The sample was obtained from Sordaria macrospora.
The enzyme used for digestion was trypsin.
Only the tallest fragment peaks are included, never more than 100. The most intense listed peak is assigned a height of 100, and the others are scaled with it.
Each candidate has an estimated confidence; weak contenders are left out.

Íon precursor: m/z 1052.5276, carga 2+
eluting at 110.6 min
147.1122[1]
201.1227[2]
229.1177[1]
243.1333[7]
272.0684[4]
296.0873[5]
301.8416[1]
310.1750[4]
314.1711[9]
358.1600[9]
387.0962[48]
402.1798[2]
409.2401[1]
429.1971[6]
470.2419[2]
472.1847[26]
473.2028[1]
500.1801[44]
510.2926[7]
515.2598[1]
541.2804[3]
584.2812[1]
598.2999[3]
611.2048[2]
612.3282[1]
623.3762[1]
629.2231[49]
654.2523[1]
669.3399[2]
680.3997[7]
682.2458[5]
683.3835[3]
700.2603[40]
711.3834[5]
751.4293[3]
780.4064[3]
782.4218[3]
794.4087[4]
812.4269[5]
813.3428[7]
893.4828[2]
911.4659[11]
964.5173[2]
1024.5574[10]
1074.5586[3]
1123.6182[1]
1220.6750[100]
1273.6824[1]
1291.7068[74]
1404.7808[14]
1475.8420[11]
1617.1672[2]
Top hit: (-18.01)-EC(+57.02)DLEAIAPVLC(+57.02)AGITVYK (prob. 0.75)
Neutral mass: 2103.041 Da
Interpreted peaks:
mz,ion
147.1122,y1
201.1227,internal TV
229.1177,internal DL
243.1333,internal LE
272.0684,b2
310.1750,y2
314.1711,internal LEA
358.1600,internal DLE
387.0962,b3
402.1798,internal LC(+57.02)AG
409.2401,y3
429.1971,internal DLEA
470.2419,internal PVLC(+57.02)
472.1847,a4
500.1801,b4
510.2926,y4
541.2804,internal PVLC(+57.02)A
598.2999,internal PVLC(+57.02)AG
611.2048,b5-H2O
623.3762,y5
629.2231,b5
680.3997,y6
682.2458,b6-H2O
700.2603,b6
751.4293,y7
813.3428,b7
911.4659,y8
1024.5574,y9
1123.6182,y10
1220.6750,y11
1273.6824,y12-H2O
1291.7068,y12
1404.7808,y13
1475.8420,y14